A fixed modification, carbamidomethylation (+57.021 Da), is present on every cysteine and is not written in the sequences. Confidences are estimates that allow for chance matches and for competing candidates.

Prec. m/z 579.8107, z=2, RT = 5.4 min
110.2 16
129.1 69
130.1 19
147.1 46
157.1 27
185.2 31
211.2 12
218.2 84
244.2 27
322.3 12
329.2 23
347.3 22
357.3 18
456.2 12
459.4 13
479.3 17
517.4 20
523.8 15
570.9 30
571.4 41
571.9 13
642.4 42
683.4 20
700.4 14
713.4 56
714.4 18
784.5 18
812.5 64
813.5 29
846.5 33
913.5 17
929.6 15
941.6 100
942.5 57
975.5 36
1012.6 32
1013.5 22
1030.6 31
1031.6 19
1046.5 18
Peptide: ARVEADAVEAK
Estimated probability: 99%
Lower-ranked matches: none in contention
Mods: none
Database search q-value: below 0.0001
Protein match: Uncharacterized protein (Nmar_1599, A9A617)
Location: 64-74
Protein's organism: Nitrosopumilus maritimus
Peaks accounted for:
129.1,y1-H2O
147.1,y1
211.2,b2-NH3
218.2,y2
329.2,y3-H2O
347.3,y3
357.3,b7^2
517.4,y5
570.9,precursor-H2O^2
642.4,b6
713.4,b7
714.4,b7 M+1
784.5,a8
812.5,b8
813.5,b8 M+1
913.5,y9-H2O or a9
941.6,b9
942.5,b9 M+1
1012.6,b10
1013.5,b10 M+1

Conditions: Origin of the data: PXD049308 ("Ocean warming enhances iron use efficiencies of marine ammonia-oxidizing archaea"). Sample species: Nitrosopumilus maritimus SCM1. Conditions of this sample: strain: SCM1; material: whole cells; medium: trace metal clean medium with 1 mM ammonia. Enzyme used for proteolysis: trypsin. The instrument in this experiment was Orbitrap Fusion. The fragment scans are low resolution (about ±0.5 m/z).